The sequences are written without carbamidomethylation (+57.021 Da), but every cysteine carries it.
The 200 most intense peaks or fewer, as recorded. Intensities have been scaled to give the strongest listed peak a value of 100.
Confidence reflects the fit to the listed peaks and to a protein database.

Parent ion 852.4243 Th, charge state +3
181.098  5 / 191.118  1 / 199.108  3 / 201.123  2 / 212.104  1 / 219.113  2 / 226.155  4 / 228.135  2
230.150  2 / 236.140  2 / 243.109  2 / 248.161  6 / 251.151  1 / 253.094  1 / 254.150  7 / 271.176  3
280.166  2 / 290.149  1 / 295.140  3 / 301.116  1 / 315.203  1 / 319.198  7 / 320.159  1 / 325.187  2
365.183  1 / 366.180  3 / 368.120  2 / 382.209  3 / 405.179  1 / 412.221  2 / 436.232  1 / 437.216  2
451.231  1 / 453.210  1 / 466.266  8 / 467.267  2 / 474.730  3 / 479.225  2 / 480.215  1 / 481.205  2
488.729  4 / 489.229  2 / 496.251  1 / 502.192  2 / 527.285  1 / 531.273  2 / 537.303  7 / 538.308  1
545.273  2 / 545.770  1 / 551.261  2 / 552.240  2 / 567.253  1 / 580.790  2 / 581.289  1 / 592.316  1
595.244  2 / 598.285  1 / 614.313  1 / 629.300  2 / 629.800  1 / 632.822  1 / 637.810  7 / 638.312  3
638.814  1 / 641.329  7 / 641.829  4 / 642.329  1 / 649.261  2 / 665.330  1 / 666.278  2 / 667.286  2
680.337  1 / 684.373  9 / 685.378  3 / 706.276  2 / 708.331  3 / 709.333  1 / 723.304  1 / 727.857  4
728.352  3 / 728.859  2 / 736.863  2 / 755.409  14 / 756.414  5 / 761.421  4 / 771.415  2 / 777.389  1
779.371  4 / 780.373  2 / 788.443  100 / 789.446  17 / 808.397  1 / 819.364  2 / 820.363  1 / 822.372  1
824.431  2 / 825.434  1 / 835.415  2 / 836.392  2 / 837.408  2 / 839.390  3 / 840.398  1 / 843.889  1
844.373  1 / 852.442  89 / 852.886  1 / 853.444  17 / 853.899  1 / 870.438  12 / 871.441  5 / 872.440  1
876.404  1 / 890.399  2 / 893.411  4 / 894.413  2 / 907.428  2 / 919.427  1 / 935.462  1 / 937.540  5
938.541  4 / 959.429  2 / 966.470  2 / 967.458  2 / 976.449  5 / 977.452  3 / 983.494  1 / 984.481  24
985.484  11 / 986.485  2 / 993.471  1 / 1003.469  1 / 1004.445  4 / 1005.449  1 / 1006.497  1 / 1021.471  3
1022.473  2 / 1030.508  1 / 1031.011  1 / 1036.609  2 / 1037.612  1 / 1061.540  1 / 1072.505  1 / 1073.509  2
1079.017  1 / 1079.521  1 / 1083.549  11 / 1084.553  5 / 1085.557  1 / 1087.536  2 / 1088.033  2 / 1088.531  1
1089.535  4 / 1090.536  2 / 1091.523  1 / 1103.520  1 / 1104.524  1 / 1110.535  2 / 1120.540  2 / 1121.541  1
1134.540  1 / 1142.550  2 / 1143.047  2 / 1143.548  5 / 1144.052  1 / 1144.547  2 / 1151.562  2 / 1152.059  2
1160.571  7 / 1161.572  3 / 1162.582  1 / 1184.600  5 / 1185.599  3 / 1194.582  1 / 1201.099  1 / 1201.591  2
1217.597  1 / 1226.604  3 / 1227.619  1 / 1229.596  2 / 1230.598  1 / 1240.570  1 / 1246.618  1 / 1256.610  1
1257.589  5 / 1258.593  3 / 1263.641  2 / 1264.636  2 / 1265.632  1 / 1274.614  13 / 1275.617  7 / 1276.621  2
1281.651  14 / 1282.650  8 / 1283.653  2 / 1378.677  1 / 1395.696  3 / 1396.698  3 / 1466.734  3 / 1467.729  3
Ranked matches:
- GPVQNLDDHLANPTVNN[Deamidated]AFAFATK, very high, 98%
Modified residues: deamidation on N17 | Formula: C113H171N31O37 | Mass error: +2.3 ppm | Bond coverage: 19 of 23 | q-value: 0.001 | Observed mass: 2554.251 Da | Residues whose order the peaks leave open: G1-P2, L6-D8, T23-K24
Peak assignments: 248.161 y2 | 319.198 y3 | 466.266 y4 | 537.303 y5 | 684.373 y6 | 755.409 y7 | 870.438 y8 | 984.481 y9 | 1083.549 y10 | 1184.600 y11 | 1281.651 y12 | 641.329 y12 2+ | 1395.696 y13 | 1466.734 y14 | 1030.508 y19 2+ | 1087.536 y20 2+ | 1151.562 y21 2+ | 1201.099 y22 2+ | 254.150 b3 | 382.209 b4 | 496.251 b5 | 839.390 b8 | 976.449 b9 | 488.729 b9 2+ | 1089.535 b10 | 545.273 b10 2+ | 1160.571 b11 | 580.790 b11 2+ | 1274.614 b12 | 637.810 b12 2+ | 736.863 b14 2+ | 230.150 y2-H2O | 966.470 y9-H2O | 967.458 y9-NH3 | 1263.641 y12-H2O | 1378.677 y13-NH3 | 1079.017 y20-NH3 2+ | 236.140 b3-H2O | 365.183 b4-NH3 | 479.225 b5-NH3 | 592.316 b6-NH3 | 822.372 b8-NH3 | 959.429 b9-NH3 | 480.215 b9-NH3 2+ | 1072.505 b10-NH3 | 1143.548 b11-NH3 | 1256.610 b12-H2O | 1257.589 b12-NH3 | 629.300 b12-NH3 2+ | 727.857 b14-H2O 2+ | 777.389 b15-H2O 2+ | 226.155 a3 | 1061.540 a10 | 1246.618 a12 | 181.098 int PT-H2O | 191.118 int AF-CO | 199.108 int PT | 201.123 int TV | 212.104 int NP | 219.113 int AF | 228.135 int VQ | 243.109 int QN | 251.151 int HL | 253.094 int DH | 290.149 int AFA | 301.116 int NN[Deamidated]A | 320.159 int FAT | 325.187 int PVQ | 366.180 int DHL | 368.120 int DDH | 405.179 int N[Deamidated]AFA | 412.221 int NPTV | 436.232 int HLAN | 437.216 int DHLA | 481.205 int LDDH | 598.285 int PTVNN[Deamidated]A | 467.267 y4 iso1 | 489.229 b9 2+ iso1 | 538.308 y5 iso1 | 545.770 b10 2+ iso1 | 581.289 b11 2+ iso1 | 629.800 b12-NH3 2+ iso1 | 638.312 b12 2+ iso1 | 638.814 b12 2+ iso2 | 641.829 y12 2+ iso1 | 642.329 y12 2+ iso2 | 685.378 y6 iso1 | 728.352 b14-H2O 2+ iso1 | 728.859 b14-H2O 2+ iso2 | 756.414 y7 iso1 | 840.398 b8 iso1 | 871.441 y8 iso1 | 872.440 y8 iso2 | 977.452 b9 iso1 | 985.484 y9 iso1 | 986.485 y9 iso2 | 1031.011 y19 2+ iso1 | 1073.509 b10-NH3 iso1 | 1079.521 y20-NH3 2+ iso1 | 1084.553 y10 iso1 | 1085.557 y10 iso2 | 1088.033 y20 2+ iso1 | 1088.531 y20 2+ iso2 | 1090.536 b10 iso1 | 1144.547 b11-NH3 iso1 | 1152.059 y21 2+ iso1 | 1161.572 b11 iso1 | 1162.582 b11 iso2 | 1185.599 y11 iso1 | 1201.591 y22 2+ iso1 | 1258.593 b12-NH3 iso1 | 1264.636 y12-H2O iso1 | 1265.632 y12-H2O iso2 | 1275.617 b12 iso1 | 1276.621 b12 iso2 | 1282.650 y12 iso1 | 1283.653 y12 iso2 | 1396.698 y13 iso1 | 1467.729 y14 iso1

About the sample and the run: The sample was taken from Chlamydomonas reinhardtii. Cleavage enzyme: trypsin. Instrument = Orbitrap Exploris 480.